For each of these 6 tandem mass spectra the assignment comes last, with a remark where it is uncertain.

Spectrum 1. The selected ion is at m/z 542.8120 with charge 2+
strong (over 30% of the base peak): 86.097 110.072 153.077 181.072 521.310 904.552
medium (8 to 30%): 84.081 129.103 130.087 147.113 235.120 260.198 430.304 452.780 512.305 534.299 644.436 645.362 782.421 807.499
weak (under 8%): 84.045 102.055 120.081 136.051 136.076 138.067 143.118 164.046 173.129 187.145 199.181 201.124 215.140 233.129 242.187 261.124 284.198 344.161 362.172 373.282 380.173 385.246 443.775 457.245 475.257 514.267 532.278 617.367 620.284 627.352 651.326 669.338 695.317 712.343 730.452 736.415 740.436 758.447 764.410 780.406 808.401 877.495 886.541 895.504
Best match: (ac)-HPYTIGLLK isolated at M+1, very likely
Chemical formula: C52H82N12O13
Monoisotopic mass: 1082.6124 Da
Matched intensity: 57%
Annotated peaks:
ion	m/z
immonium K-NH3	84.081
immonium L/I	86.097
immonium H	110.072
y1-H2O	129.103
y1-NH3	130.087
immonium Y	136.076
y1	147.113
TI-CO internal	187.145
TI internal	215.140
PY-CO internal	233.129
y2-H2O	242.187
y2	260.198
PY internal	261.124
IGL internal	284.198
PYT-H2O internal	344.161
PYT internal	362.172
y3	373.282
TIGL internal	385.246
y4	430.304
y8-H2O++	443.775
y8++	452.780
PYTI internal	475.257
PYTIG internal	532.278
y6	644.436
PYTIGL internal	645.362
y7	807.499
y8-H2O	886.541
y8	904.552

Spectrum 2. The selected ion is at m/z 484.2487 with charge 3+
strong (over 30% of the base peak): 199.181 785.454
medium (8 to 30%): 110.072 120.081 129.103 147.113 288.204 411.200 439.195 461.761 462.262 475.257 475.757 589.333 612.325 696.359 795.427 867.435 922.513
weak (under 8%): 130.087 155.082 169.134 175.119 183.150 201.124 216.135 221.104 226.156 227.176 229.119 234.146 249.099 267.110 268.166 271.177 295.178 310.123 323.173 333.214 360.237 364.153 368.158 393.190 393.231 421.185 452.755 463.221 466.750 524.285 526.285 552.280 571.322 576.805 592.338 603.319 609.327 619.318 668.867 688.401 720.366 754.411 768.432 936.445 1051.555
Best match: no peptide assigned

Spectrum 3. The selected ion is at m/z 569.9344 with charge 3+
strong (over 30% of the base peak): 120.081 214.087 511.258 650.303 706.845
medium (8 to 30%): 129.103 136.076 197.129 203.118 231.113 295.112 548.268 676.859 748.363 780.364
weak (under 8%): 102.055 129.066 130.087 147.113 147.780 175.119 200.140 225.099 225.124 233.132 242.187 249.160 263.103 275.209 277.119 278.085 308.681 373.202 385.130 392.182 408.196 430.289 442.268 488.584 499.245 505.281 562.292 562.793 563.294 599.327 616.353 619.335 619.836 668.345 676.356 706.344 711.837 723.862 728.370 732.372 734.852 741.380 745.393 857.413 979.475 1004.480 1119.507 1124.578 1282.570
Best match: FM(ox)LYDFEEGERVR isolated at M+1, near certain
Chemical formula: C76H111N19O24S
Monoisotopic mass: 1705.7770 Da
Matched intensity: 62%
Annotated peaks:
ion	m/z
immonium E	102.055
immonium F	120.081
immonium Y	136.076
y1	175.119
b2-CH4SO	231.113
DF internal	263.103
FE internal	277.119
b2	295.112
y5++	308.681
y6++	373.202
LYD internal	392.182
b3	408.196
y3	430.289
y8++	511.258
precursor-CH4SO+++	548.268
y5-NH3	599.327
y5	616.353
y10++	650.303
y11++	706.845
y6-NH3	728.370
y6	745.393
y12-CH4SO++	748.363
y12++	780.364
y7-NH3	857.413
y8-NH3	1004.480
y9-NH3	1119.507
y10-NH3	1282.570

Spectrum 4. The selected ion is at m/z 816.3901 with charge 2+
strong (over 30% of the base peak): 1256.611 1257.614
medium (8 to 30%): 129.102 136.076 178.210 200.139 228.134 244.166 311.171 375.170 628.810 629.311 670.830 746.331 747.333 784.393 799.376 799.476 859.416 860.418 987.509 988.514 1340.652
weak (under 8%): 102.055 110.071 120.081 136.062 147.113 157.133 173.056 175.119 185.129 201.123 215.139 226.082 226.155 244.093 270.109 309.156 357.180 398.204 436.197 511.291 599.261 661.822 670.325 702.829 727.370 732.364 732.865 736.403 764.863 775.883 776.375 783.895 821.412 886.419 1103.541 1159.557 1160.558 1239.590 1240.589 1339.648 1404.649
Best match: NLM(ox)PGDKIFYTC(cam)R isolated at M+1, near certain
Chemical formula: C71H111N19O21S2
Monoisotopic mass: 1629.7643 Da
Matched intensity: 70%
Annotated peaks:
ion	m/z
immonium F	120.081
immonium Y	136.076
y1	175.119
a2	200.139
b2	228.134
PGD internal	270.109
b3-CH4SO	311.171
b3	375.170
PGDK internal	398.204
y3	436.197
PGDKI internal	511.291
y4	599.261
y10++	628.810
y10++ 13C	629.311
y5	746.331
y5 13C	747.333
precursor-CH4SO++	783.895
precursor-CH4SO++ 13C	784.393
y6	859.416
y6 13C	860.418
y7	987.509
y7 13C	988.514
y9	1159.557
y9 13C	1160.558
y10-NH3	1239.590
y10-NH3 13C	1240.589
y10	1256.611
y10 13C	1257.614
y11-CH4SO	1339.648
y11-CH4SO 13C	1340.652

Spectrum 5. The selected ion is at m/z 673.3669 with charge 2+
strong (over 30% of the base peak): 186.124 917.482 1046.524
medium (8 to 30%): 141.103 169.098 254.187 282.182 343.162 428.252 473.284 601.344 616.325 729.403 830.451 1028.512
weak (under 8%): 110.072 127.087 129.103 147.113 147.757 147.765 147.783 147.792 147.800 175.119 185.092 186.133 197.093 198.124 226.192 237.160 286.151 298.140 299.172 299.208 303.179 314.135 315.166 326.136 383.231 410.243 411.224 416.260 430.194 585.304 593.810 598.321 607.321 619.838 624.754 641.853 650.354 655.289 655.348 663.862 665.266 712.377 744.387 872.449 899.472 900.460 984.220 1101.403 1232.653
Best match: none found

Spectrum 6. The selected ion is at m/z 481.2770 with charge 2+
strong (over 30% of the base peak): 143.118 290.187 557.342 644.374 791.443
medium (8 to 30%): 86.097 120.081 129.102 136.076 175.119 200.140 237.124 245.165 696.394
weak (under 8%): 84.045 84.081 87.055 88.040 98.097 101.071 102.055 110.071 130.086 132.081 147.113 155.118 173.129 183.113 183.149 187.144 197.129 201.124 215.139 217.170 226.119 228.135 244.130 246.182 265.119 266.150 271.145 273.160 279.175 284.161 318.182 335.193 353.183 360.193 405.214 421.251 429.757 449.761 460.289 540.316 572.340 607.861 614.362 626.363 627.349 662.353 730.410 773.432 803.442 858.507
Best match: (ac)-KFKVGGNIG, very likely
Chemical formula: C44H72N12O12
Monoisotopic mass: 960.5393 Da
Mass error: +0.2 ppm
Matched intensity: 60%
Annotated peaks:
ion	m/z
immonium K-NH3	84.081
immonium L/I	86.097
immonium N	87.055
immonium F	120.081
a1	143.118
NI-CO internal	200.140
NI internal	228.135
a2	290.187
b2	318.182
y7-NH3	627.349
y7	644.374
b7	773.432
y8	791.443

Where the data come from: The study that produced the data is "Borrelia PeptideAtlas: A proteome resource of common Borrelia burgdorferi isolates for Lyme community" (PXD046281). Sampled organism(s): Borreliella burgdorferi. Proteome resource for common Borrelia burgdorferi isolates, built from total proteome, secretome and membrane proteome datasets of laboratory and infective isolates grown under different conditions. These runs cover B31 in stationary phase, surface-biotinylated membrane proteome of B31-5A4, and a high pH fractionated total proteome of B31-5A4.